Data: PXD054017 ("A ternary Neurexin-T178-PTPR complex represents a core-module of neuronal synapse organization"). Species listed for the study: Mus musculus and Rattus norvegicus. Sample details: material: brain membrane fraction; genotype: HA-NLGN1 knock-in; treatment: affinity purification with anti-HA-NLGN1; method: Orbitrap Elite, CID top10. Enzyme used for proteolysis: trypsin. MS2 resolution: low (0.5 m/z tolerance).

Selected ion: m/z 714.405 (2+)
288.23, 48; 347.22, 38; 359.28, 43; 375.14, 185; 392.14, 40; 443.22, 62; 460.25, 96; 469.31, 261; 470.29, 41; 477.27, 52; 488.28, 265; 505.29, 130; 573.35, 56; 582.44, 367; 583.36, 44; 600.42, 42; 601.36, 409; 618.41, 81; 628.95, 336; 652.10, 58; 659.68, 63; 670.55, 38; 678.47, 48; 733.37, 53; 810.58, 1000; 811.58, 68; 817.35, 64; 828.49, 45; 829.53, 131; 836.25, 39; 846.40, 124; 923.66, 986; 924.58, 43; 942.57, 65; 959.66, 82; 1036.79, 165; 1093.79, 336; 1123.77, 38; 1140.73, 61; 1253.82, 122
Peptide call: no confident match
Neutral mass: 1426.795 Da